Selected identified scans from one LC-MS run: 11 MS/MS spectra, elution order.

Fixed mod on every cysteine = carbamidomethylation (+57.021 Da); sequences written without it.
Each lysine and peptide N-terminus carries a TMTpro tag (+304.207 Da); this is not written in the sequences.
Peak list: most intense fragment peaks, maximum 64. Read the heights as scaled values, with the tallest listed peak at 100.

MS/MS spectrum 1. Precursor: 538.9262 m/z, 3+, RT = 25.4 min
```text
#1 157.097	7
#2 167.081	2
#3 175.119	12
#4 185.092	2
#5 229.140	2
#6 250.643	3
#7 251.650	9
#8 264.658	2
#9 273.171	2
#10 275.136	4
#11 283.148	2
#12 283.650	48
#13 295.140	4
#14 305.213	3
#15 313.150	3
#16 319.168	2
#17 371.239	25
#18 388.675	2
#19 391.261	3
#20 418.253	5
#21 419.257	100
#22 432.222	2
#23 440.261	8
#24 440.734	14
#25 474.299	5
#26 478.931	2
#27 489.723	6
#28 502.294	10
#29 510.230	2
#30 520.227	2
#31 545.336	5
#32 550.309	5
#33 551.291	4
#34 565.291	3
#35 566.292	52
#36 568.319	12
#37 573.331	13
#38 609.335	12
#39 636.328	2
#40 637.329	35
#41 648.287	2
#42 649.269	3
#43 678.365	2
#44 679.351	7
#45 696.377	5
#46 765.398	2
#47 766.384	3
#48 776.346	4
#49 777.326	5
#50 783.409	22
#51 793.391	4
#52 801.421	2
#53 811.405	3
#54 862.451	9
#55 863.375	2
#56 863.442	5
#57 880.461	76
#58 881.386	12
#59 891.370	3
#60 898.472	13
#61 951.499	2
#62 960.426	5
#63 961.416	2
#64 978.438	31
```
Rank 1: NM[Oxidation]APSQQS[Phospho]PVR (confidence 99%)
Molecular formula: C57[13C]7H109N18[15N]2O24PS
Marked peaks:
175.119,y_1
371.239,y_3
881.386,y_7
978.438,y_8
489.723,y_8++
419.257,b_1
566.292,b_2
637.329,b_3
440.261,y_4-H3PO4
520.227,y_4-H2O
568.319,y_5-H3PO4
648.287,y_5-H2O
649.269,y_5-NH3
696.377,y_6-H3PO4
776.346,y_6-H2O
777.326,y_6-NH3
388.675,y_6-H2O++
783.409,y_7-H3PO4
863.375,y_7-H2O
880.461,y_8-H3PO4
960.426,y_8-H2O
961.416,y_8-NH3
440.734,y_8-H3PO4++
951.499,y_9-H3PO4
502.294,b_2-CH4SO
573.331,b_3-CH4SO
391.261,a_1
609.335,a_3
157.097,internal PS-CO
167.081,internal PS-H2O
185.092,internal PS
295.140,internal PSQ-H2O
313.150,internal PSQ
305.213,tag ion

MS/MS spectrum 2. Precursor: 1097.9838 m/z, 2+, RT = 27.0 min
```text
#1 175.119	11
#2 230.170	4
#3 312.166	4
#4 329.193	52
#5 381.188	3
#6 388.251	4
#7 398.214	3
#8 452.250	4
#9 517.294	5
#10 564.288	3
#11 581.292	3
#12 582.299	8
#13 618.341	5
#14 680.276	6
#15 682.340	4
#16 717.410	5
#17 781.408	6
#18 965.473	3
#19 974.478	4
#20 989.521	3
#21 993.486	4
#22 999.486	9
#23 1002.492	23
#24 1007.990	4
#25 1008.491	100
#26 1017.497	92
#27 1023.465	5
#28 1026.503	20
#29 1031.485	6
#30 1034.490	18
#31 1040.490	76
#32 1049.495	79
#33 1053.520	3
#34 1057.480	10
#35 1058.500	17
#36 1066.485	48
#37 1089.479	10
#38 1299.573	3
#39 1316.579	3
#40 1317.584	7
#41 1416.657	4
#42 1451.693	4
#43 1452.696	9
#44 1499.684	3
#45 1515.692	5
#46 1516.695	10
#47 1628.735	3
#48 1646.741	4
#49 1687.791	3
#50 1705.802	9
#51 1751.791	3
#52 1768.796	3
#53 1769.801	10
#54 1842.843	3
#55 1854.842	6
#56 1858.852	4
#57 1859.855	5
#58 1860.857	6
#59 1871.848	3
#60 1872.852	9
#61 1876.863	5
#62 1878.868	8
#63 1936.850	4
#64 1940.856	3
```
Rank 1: M[Oxidation]ETVSNASSSSNPSS[Phospho]PGR (confidence 95%)
Molecular formula: C77[13C]7H141N24[15N]2O38PS
Marked peaks:
175.119,y_1
329.193,y_3
680.276,y_6
452.250,b_1
581.292,b_2
682.340,b_3
781.408,b_4
1053.520,b_7
1515.692,b_12
312.166,y_3-NH3
398.214,y_4-H3PO4
582.299,y_6-H3PO4
1316.579,y_14-H3PO4
1516.695,y_16-H3PO4
517.294,b_2-CH4SO
618.341,b_3-CH4SO
717.410,b_4-CH4SO
989.521,b_7-CH4SO
1451.693,b_12-CH4SO
1768.796,b_15-H3PO4
1089.479,prec-NH3++

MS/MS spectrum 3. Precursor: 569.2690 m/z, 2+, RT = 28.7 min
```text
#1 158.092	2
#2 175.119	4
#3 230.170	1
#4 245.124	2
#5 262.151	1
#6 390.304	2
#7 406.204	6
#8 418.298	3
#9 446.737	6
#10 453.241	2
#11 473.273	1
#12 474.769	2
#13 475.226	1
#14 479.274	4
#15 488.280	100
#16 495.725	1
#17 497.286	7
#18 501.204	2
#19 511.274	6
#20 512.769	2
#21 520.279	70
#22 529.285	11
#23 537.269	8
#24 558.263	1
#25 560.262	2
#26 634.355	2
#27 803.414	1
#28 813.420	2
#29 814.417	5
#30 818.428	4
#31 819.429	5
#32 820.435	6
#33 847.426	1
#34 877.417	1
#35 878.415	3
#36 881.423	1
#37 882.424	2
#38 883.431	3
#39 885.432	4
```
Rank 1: LM[Oxidation]S[Phospho]GSSR (confidence 98%)
Molecular formula: C36[13C]7H78N11[15N]2O18PS
Marked peaks:
175.119,y_1
262.151,y_2
406.204,y_4
418.298,b_1
158.092,y_1-NH3
245.124,y_2-NH3
475.226,y_5-H3PO4
634.355,b_3-H3PO4
390.304,a_1
520.279,prec-H3PO4++
537.269,prec-CH4SO++
560.262,prec-H2O++

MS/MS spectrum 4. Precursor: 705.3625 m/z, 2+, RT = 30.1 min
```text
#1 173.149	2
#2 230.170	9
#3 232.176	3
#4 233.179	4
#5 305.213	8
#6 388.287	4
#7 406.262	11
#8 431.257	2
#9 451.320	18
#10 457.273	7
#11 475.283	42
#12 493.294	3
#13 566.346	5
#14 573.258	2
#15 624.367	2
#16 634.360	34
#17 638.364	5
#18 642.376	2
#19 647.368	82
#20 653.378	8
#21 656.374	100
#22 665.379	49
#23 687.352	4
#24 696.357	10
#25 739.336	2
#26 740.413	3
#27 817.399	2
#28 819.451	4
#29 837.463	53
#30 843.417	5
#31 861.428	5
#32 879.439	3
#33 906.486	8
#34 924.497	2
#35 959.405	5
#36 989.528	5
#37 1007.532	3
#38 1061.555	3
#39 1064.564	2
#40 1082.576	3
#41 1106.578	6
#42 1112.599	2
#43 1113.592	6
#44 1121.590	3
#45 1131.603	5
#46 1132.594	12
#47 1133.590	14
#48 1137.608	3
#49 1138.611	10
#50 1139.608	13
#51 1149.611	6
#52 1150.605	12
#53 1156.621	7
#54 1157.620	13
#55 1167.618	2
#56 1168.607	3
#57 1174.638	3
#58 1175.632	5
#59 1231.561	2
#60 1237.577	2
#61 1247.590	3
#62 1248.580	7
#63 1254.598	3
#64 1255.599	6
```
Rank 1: TS[Phospho]PSSDK (confidence 99%)
Molecular formula: C44[13C]14H99N10[15N]4O23P
Marked peaks:
451.320,y_1
566.346,y_2
653.378,y_3
740.413,y_4
837.463,y_5
406.262,b_1
573.258,b_2
959.405,b_6
819.451,y_5-H2O
906.486,y_6-H3PO4
475.283,b_2-H3PO4
739.336,b_4-H2O
861.428,b_6-H3PO4
656.374,prec-H3PO4++
696.357,prec-H2O++
305.213,tag ion

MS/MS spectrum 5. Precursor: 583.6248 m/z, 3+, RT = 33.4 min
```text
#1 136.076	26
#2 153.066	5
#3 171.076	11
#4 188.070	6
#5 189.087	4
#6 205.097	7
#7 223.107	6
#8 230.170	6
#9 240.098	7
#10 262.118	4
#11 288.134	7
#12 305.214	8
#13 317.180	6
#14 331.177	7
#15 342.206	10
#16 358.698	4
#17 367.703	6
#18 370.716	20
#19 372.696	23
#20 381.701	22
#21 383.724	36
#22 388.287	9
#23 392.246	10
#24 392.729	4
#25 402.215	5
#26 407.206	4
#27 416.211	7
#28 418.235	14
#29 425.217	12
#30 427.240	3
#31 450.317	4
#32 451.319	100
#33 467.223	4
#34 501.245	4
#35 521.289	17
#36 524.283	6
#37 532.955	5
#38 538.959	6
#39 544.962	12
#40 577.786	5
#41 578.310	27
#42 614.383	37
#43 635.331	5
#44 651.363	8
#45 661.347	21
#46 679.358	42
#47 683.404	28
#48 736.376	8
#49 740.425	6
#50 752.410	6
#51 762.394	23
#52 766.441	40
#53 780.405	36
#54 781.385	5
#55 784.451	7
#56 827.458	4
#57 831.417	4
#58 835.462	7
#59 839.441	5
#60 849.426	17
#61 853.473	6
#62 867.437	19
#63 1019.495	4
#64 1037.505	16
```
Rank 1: SEGTTSTS[Phospho]YK (confidence 99%)
Molecular formula: C59[13C]14H120N13[15N]4O29P
Marked peaks:
451.319,y_1
614.383,y_2
781.385,y_3
392.246,b_1
521.289,b_2
578.310,b_3
679.358,b_4
780.405,b_5
867.437,b_6
683.404,y_3-H3PO4
342.206,y_3-H3PO4++
784.451,y_4-H3PO4
392.729,y_4-H3PO4++
661.347,b_4-H2O
762.394,b_5-H2O
849.426,b_6-H2O
1037.505,b_8-H3PO4
651.363,a_4
752.410,a_5
839.441,a_6
171.076,internal TS-H2O
189.087,internal TS
136.076,imm Y
305.214,tag ion

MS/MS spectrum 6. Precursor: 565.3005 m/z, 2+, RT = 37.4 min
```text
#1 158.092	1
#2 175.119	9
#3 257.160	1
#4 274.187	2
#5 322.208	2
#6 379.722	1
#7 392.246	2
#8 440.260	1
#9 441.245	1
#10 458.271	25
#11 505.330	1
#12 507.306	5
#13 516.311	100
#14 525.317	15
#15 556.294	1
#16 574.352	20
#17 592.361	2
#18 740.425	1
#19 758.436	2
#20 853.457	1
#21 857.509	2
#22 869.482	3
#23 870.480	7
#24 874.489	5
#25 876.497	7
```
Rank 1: SLS[Phospho]PSVR (confidence 99%)
Molecular formula: C39[13C]7H82N11[15N]2O17P
Marked peaks:
175.119,y_1
274.187,y_2
458.271,y_4
392.246,b_1
505.330,b_2
158.092,y_1-NH3
257.160,y_2-NH3
440.260,y_4-H2O
441.245,y_4-NH3
574.352,b_3-H3PO4
758.436,b_5-H3PO4
857.509,b_6-H3PO4
516.311,prec-H3PO4++
556.294,prec-H2O++

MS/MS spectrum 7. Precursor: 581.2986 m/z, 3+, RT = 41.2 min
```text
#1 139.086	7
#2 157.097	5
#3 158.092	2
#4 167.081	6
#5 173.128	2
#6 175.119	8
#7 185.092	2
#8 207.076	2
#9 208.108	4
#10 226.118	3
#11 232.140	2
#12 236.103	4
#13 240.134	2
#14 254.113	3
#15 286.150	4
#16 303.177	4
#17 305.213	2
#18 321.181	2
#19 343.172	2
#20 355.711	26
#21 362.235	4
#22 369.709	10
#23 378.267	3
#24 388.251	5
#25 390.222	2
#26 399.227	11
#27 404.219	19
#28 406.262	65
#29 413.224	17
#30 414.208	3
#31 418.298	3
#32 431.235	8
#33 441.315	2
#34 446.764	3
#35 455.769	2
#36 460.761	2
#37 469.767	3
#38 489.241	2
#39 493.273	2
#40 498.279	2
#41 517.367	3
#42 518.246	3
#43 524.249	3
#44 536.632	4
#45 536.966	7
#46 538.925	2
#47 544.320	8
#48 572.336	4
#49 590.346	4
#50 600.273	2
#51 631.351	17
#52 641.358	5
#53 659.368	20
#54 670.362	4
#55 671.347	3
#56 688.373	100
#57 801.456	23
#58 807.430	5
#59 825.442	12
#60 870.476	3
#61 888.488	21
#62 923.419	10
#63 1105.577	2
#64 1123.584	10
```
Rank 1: TPSS[Phospho]PSLGSLQQR (confidence 98%)
Molecular formula: C64[13C]7H122N19[15N]2O27P
Marked peaks:
175.119,y_1
303.177,y_2
431.235,y_3
544.320,y_4
631.351,y_5
688.373,y_6
801.456,y_7
888.488,y_8
493.273,y_9++
406.262,b_1
590.346,b_3
158.092,y_1-NH3
286.150,y_2-NH3
413.224,y_3-H2O
414.208,y_3-NH3
670.362,y_6-H2O
671.347,y_6-NH3
870.476,y_8-H2O
572.336,b_3-H2O
659.368,b_4-H3PO4
923.419,b_6-H2O
378.267,a_1
157.097,internal PS-CO
167.081,internal PS-H2O
185.092,internal PS
305.213,tag ion

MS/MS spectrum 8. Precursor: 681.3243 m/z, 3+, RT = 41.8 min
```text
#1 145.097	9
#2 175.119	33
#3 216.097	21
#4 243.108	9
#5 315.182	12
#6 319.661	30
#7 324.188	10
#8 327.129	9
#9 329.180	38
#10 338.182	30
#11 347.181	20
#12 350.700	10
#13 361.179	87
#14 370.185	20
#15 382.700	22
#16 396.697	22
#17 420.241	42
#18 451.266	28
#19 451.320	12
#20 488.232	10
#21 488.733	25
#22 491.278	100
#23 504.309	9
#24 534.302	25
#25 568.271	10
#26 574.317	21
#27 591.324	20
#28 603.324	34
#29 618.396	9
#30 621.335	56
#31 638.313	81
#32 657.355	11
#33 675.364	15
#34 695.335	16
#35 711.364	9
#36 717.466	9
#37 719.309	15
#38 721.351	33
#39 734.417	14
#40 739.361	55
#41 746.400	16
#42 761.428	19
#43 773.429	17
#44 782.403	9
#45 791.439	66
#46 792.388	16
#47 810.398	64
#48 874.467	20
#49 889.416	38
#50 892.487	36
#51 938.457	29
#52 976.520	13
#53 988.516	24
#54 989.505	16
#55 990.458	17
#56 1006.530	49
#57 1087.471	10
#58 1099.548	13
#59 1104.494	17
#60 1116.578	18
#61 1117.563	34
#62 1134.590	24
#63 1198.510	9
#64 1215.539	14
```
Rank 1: DAM[Oxidation]TAQNTGIST[Phospho]LYR (confidence 95%); or DAM[Oxidation]TAQNTGIS[Phospho]TLYR (confidence 5%)
Molecular formula: C76[13C]7H138N21[15N]2O32PS
Marked peaks (first sequence):
175.119,y_1
338.182,y_2
451.266,y_3
719.309,y_5
889.416,y_7
990.458,y_8
420.241,b_1
491.278,b_2
638.313,b_3
739.361,b_4
810.398,b_5
938.457,b_6
534.302,y_4-H3PO4
621.335,y_5-H3PO4
734.417,y_6-H3PO4
791.439,y_7-H3PO4
892.487,y_8-H3PO4
1006.530,y_9-H3PO4
1134.590,y_10-H3PO4
1215.539,y_10-NH3
574.317,b_3-CH4SO
675.364,b_4-CH4SO
721.351,b_4-H2O
746.400,b_5-CH4SO
792.388,b_5-H2O
711.364,a_4
782.403,a_5
216.097,internal NT
243.108,internal QN

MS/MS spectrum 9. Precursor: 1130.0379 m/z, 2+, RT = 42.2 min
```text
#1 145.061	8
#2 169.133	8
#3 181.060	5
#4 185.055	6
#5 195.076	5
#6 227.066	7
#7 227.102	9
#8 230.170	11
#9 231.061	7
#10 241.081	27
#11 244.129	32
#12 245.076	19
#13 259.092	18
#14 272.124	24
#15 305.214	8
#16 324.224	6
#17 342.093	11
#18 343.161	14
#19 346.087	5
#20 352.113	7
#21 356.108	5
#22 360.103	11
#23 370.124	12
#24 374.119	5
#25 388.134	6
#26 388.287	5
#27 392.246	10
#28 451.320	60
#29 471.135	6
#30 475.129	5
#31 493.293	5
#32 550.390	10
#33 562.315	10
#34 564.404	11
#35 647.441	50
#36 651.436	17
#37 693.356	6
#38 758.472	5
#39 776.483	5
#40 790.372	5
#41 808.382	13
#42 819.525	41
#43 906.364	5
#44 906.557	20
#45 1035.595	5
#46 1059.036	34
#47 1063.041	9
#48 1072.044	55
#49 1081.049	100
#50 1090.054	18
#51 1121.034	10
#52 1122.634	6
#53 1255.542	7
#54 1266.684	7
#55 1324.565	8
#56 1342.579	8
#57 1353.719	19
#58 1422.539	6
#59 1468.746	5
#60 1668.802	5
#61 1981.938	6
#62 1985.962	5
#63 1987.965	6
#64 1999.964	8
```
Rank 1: STS[Phospho]MDSGSSESPASLK (confidence 98%)
Molecular formula: C77[13C]14H154N19[15N]4O38PS
Marked peaks:
451.320,y_1
564.404,y_2
651.436,y_3
819.525,y_5
906.557,y_6
1035.595,y_7
1122.634,y_8
1266.684,y_10
1353.719,y_11
1468.746,y_12
392.246,b_1
493.293,b_2
906.364,b_5
1668.802,y_14-H3PO4
562.315,b_3-H3PO4
693.356,b_4-H3PO4
808.382,b_5-H3PO4
1255.542,b_10-H3PO4
1342.579,b_11-H3PO4
1422.539,b_11-H2O
1081.049,prec-H3PO4++
1121.034,prec-H2O++
145.061,internal SG
343.161,internal SPAS
305.214,tag ion

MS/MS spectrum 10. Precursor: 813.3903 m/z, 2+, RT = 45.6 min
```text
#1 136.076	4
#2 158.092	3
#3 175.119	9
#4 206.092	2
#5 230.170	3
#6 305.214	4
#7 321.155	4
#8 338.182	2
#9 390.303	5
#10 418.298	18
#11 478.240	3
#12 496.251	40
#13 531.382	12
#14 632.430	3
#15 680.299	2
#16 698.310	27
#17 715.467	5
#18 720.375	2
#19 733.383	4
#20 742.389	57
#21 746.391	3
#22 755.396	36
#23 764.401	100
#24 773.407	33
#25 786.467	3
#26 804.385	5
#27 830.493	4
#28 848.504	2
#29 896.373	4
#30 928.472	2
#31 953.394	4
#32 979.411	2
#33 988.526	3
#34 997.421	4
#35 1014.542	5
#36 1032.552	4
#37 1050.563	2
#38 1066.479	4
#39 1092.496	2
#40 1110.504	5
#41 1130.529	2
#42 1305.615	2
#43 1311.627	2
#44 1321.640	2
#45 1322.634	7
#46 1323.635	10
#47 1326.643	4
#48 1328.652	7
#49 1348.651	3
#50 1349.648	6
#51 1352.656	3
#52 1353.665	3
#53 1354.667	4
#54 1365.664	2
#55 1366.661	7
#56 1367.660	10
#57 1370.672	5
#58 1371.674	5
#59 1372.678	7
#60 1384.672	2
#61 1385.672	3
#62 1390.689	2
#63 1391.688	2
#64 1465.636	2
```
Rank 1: LITT[Phospho]DSDGTYR (confidence 98%)
Molecular formula: C60[13C]7H110N15[15N]2O27P
Marked peaks:
175.119,y_1
338.182,y_2
496.251,y_4
698.310,y_6
418.298,b_1
531.382,b_2
632.430,b_3
928.472,b_5
1130.529,b_7
158.092,y_1-NH3
321.155,y_2-NH3
478.240,y_4-H2O
680.299,y_6-H2O
896.373,y_8-H3PO4
997.421,y_9-H3PO4
1110.504,y_10-H3PO4
715.467,b_4-H3PO4
830.493,b_5-H3PO4
1032.552,b_7-H3PO4
390.303,a_1
764.401,prec-H3PO4++
804.385,prec-H2O++
136.076,imm Y
305.214,tag ion

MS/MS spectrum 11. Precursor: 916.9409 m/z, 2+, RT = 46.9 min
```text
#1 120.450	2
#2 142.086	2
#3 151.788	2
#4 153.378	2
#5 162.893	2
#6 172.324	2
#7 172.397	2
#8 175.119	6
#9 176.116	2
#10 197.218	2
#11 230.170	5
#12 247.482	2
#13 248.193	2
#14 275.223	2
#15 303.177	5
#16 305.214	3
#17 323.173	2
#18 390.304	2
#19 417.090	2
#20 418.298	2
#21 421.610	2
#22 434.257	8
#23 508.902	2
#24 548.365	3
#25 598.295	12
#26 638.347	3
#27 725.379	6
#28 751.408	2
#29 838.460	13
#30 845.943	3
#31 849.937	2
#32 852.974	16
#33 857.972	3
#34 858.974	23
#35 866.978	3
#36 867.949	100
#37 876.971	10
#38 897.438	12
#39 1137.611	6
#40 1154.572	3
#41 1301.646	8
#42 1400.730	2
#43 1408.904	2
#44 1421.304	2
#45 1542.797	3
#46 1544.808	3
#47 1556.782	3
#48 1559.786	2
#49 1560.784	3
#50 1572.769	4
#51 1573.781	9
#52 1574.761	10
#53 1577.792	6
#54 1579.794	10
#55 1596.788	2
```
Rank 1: EFGSLPTTPS[Phospho]EQR (confidence 95%)
Molecular formula: C70[13C]7H123N18[15N]2O29P
Marked peaks:
175.119,y_1
303.177,y_2
434.257,b_1
638.347,b_3
725.379,b_4
838.460,b_5
1137.611,b_8
598.295,y_5-H3PO4
897.438,y_8-H3PO4
1154.572,y_11-H3PO4
1301.646,y_12-H3PO4
1560.784,b_12-H3PO4
867.949,prec-H3PO4++
305.214,tag ion

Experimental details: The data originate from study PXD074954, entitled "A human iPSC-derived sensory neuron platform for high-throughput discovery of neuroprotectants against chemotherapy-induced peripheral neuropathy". Origin (species): Homo sapiens. The study builds a human iPSC-derived sensory neuron model of paclitaxel-induced axon degeneration and screens kinase inhibitors for neuroprotection, identifying STE20 kinases (MAP4K4, MINK1, TNIK) as targets. This dataset holds the 24 high-pH reversed-phase fractions of one TMTpro 18plex phosphoproteome multiplex, in which the compared conditions are mixed within each run. SDS lysis, reduction/alkylation, methanol/chloroform precipitation, Lys-C/trypsin digestion, Fe-NTA phosphopeptide enrichment, TMTpro 18plex labelling, high-pH reversed-phase fractionation into 24 fractions, LC-MS/MS on Orbitrap Ascend. Sample conditions: run type: fraction series; extract: Fe-NTA phosphopeptide enrichment; fraction: 14. Protein digestion was performed with trypsin. Fragmentation was carried out by HCD, with Orbitrap Ascend as the instrument.